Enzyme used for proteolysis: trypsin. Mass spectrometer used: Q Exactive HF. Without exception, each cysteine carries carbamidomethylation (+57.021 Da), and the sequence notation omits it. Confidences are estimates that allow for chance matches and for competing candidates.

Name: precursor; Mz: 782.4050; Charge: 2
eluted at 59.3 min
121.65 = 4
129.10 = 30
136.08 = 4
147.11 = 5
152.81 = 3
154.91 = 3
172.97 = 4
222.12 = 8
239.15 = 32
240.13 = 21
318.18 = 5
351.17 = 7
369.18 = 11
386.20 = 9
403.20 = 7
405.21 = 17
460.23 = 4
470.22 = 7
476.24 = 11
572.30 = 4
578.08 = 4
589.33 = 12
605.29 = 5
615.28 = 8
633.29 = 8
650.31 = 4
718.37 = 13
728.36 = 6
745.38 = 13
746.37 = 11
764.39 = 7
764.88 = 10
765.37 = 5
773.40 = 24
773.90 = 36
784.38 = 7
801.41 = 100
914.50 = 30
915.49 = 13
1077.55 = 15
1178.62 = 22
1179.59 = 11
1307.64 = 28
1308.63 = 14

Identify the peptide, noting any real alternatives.
QKETYLPDLASGNK
P(correct): 99%

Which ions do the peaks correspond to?
129.10 (y1-H2O+) | 136.08 (immonium Y) | 147.11 (y1+) | 239.15 (b2-H2O+) | 240.13 (b2-NH3+) | 318.18 (y3+) | 369.18 (b3-NH3+) | 386.20 (b3+) | 405.21 (y4+) | 470.22 (b4-NH3+) | 476.24 (y5+) | 572.30 (y6-NH3+) | 589.33 (y6+) | 633.29 (b5-NH3+) | 650.31 (b5+) | 718.37 (y13++) | 745.38 (b6-H2O+) | 746.37 (b6-NH3+) | 773.40 (p-H2O++) | 773.90 (p-NH3++) | 784.38 (y8-NH3+) | 801.41 (y8+) | 914.50 (y9+) | 1077.55 (y10+) | 1178.62 (y11+) | 1307.64 (y12+)

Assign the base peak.
m/z 801.41 corresponds to y8+, i.e. the last 8 residues (PDLASGNK), charge 1+.

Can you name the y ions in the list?
y1, y3, y4, y5, y6, y8, y9, y10, y11, y12 and y13.